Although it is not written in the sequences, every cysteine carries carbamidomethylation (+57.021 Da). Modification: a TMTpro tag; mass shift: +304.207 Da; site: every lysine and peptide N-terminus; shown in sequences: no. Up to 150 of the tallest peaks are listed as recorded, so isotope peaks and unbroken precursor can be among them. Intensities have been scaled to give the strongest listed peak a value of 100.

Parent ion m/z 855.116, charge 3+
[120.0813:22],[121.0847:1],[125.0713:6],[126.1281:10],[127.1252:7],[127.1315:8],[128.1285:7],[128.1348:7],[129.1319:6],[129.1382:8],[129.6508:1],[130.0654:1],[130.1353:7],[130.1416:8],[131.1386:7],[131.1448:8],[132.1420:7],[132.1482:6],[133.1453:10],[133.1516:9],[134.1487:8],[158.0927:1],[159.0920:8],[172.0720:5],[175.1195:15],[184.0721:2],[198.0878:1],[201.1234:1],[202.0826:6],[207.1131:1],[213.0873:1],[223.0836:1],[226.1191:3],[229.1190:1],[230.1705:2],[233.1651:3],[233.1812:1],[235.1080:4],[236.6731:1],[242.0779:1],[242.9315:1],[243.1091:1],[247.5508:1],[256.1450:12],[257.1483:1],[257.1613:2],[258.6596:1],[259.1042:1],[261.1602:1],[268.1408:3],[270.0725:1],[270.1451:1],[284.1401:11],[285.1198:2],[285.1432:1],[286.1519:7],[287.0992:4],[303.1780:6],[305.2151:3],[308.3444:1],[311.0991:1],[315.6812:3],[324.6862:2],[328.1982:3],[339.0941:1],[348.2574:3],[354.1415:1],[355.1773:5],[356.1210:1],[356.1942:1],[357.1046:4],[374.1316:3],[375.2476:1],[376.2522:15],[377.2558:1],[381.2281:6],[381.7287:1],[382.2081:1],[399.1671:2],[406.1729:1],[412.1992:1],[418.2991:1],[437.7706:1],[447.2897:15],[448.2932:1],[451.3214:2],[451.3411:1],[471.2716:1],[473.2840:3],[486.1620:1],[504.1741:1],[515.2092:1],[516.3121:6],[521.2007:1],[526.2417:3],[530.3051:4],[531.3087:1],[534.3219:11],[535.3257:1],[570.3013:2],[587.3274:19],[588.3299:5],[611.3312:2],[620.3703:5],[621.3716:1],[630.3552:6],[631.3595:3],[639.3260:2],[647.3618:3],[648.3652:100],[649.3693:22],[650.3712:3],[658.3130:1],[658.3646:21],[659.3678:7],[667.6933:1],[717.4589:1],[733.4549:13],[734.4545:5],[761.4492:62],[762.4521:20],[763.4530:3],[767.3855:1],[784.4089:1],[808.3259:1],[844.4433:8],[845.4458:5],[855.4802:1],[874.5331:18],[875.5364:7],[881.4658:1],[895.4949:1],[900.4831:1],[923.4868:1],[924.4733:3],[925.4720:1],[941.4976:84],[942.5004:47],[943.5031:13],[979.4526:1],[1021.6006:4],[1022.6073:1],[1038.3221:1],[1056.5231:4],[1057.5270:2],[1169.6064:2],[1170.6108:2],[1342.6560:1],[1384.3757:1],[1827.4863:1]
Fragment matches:
y1 +R 175.1195
y2 +Q 303.1780
y4 +GI 473.2840
y5 +G 530.3051
y6 +G 587.3274
y7 +A 658.3646
y8 +W 844.4433
y9 +P 941.4976
y10 +D 1056.5231
y11 +L 1169.6064
b1 +A 376.2522
b2 +A 447.2897
b3 +S 534.3219
b4 +N 648.3652
b5 +I 761.4492
b6 +I 874.5331
b7 +F 1021.6006
y1-NH3 158.0927
y2-NH3 286.1519
y6-NH3 570.3013
y9-NH3 924.4733
b3-H2O 516.3121
b4-H2O 630.3552
a1 348.2574
a4 620.3703
a5 733.4549
NG internal 172.0720
SN-H2O internal 184.0721
DL-CO internal 201.1234
SN internal 202.0826
FS-CO internal 207.1131
DP internal 213.0873
DL internal 229.1190
IF-CO internal 233.1651
FS internal 235.1080
AGGG internal 243.1091
PW-CO internal 256.1450
SNG internal 259.1042
IF internal 261.1602
PW internal 284.1401
NGD internal 287.0992
PWA internal 355.1773
GGIQ internal 356.1942
SNGD internal 374.1316
DPW internal 399.1671
FSNG internal 406.1729
PWAG internal 412.1992
PWAGGG internal 526.2417
F immonium 120.0813
W immonium 159.0920
tag ion 305.2151
reporter ion 126.1281
reporter ion 127.1252
reporter ion 127.1315
reporter ion 128.1285
reporter ion 128.1348
reporter ion 129.1319
reporter ion 129.1382
reporter ion 130.1353
reporter ion 130.1416
reporter ion 131.1386
reporter ion 131.1448
reporter ion 132.1420
reporter ion 132.1482
reporter ion 133.1453
reporter ion 133.1516
reporter ion 134.1487
F immonium isotope 121.0847
PW-CO internal isotope 257.1483
PW internal isotope 285.1432
b1 isotope 377.2558
b2 isotope 448.2932
y5 isotope 531.3087
b3 isotope 535.3257
y6 isotope 588.3299
a4 isotope 621.3716
b4-H2O isotope 631.3595
b4 isotope 649.3693
b4 2nd isotope 650.3712
y7 isotope 659.3678
a5 isotope 734.4545
b5 isotope 762.4521
b5 2nd isotope 763.4530
y8 isotope 845.4458
b6 isotope 875.5364
y9-NH3 isotope 925.4720
y9 isotope 942.5004
y9 2nd isotope 943.5031
b7 isotope 1022.6073
y10 isotope 1057.5270
y11 isotope 1170.6108
Assignment: AASNIIFSNGDLDPWAGGGIQR
Reliability: 99%
Elemental formula: C107[13C]7H176N30[15N]2O35
Calculated mass: 2562.3151 Da
Bonds covered: 17 of 21
Protein match: Dipeptidyl peptidase 2 (Dpp7, Q9EPB1)
Residues: 416-437
Species: Rattus norvegicus
Order taken from the database: S8-D11, G19-I20

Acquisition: The sample derives from Rattus norvegicus. The digesting enzyme was trypsin. Run on Orbitrap Fusion, fragmented with HCD.